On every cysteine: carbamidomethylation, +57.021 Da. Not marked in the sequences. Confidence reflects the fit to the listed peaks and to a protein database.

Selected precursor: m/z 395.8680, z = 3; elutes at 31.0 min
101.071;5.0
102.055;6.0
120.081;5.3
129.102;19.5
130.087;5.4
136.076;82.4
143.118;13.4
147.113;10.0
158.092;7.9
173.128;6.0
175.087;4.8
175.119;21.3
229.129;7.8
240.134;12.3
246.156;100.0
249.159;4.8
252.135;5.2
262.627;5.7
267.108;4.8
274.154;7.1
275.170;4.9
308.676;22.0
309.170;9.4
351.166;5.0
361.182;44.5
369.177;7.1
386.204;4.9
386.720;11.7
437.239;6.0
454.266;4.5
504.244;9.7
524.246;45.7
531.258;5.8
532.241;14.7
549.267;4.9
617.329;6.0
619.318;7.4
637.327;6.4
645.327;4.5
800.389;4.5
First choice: QKEYLYDAR 99%
Modified residues: none
Elemental formula: C53H80N14O17
Mass error: -0.4 ppm
Bond coverage: 6 of 8
Residues the ladder does not order: Q1-E3
Fragment annotation: 101.071 a1+ | 102.055 immonium E | 120.081 b2-H2O++ | 136.076 immonium Y | 158.092 y1-NH3+ | 175.119 y1+ | 229.129 y2-NH3+ | 240.134 b2-NH3+ | 246.156 y2+ | 262.627 y4++ | 361.182 y3+ | 369.177 b3-NH3+ | 386.204 b3+ | 524.246 y4+ | 531.258 b4-H2O+ | 532.241 b4-NH3+ | 549.267 b4+ | 619.318 y5-H2O+ | 637.327 y5+ | 645.327 b5-NH3+ | 800.389 y6+

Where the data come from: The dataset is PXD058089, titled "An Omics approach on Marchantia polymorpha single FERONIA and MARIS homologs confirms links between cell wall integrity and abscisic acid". The specimen is from Marchantia polymorpha. Sample conditions: run type: fraction series; material: thallus with rhizoids; pooled conditions: Tak-1, Tak-2, Mpfer-1, Mpmri-1; extract: strong cation exchange fractionation; fraction: SCX fraction 8. The protein sample was treated with trypsin for digestion. Fragmentation by HCD; spectra measured on Q Exactive Plus.